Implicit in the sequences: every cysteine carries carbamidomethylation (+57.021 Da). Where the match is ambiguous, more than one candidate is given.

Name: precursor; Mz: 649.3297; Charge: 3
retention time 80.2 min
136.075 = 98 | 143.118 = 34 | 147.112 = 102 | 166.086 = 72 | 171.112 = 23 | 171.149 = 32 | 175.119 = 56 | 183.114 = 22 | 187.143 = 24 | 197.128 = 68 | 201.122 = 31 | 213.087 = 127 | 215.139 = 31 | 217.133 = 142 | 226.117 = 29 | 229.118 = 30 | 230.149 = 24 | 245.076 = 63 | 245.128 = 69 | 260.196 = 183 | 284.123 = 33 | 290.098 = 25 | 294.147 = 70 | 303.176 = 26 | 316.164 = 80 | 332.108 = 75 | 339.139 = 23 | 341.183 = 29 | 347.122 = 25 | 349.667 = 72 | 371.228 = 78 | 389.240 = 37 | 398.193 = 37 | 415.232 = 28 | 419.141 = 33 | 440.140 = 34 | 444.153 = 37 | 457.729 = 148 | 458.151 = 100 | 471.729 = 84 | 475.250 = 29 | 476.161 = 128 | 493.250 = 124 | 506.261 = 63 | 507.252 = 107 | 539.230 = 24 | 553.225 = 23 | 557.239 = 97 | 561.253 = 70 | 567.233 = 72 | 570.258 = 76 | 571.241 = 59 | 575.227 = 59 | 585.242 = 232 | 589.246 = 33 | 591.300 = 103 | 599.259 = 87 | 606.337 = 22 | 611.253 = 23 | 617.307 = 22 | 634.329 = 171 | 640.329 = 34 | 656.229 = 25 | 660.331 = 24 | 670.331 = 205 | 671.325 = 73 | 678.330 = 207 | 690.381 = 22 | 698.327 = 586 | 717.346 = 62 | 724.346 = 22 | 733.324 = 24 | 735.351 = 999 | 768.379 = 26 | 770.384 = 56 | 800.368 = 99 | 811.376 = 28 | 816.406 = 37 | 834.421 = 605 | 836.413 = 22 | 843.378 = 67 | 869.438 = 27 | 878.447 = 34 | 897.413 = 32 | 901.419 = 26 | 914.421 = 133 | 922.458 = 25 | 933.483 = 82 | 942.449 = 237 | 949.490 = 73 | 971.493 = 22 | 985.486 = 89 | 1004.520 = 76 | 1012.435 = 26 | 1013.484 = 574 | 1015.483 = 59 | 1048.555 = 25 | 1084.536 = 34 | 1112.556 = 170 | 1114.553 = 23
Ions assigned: 143.118 is internal AV-CO | 147.112 is y1 | 171.112 is internal AV | 183.114 is b2-CH4SO | 217.133 is internal PF-CO | 245.076 is internal DE | 245.128 is internal PF | 260.196 is y2 | 284.123 is b5-H2O^2+ | 290.098 is internal SSD | 316.164 is internal PFA | 332.108 is internal SDE | 339.139 is internal NSH | 349.667 is b6^2+ | 371.228 is y3-H2O | 389.240 is y3 | 398.193 is b7^2+ | 415.232 is internal PFAV | 419.141 is internal SSDE | 471.729 is b8^2+ | 507.252 is b9^2+ | 567.233 is b5-H2O | 585.242 is b5 | 591.300 is y5 | 634.329 is b6-CH4SO | 670.331 is a6 | 678.330 is y6 | 698.327 is b6 | 717.346 is y7-H2O | 735.351 is y7 | 816.406 is y8-H2O | 834.421 is y8 | 878.447 is b8-CH4SO | 933.483 is y9 | 942.449 is b8 | 949.490 is b9-CH4SO | 985.486 is a9 | 1004.520 is y10 | 1013.484 is b9 | 1048.555 is b10-CH4SO | 1112.556 is b10
Putative IDs:
- VM(+15.99)NSHLPFAVVGSSDEIK (0.99)
Calculated mass: 1944.9615 Da | Error: +3.0 ppm | Bonds covered: 12 of 17 | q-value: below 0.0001 | From protein: Septin (MEDL_22122, A0A8S3RF37) | Measured neutral mass: 1944.967 Da

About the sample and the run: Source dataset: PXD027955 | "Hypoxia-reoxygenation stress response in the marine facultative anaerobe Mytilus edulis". Sampled organism(s): Mytilus edulis. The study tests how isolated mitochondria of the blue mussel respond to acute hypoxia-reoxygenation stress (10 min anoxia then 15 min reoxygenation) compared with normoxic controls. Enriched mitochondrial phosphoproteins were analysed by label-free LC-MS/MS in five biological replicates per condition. Recorded for this sample: material: digestive gland mitochondria; extract: phosphoprotein enrichment; treatment: normoxic control. Cleavage enzyme: trypsin. The experiment used Q Exactive as its mass spectrometer.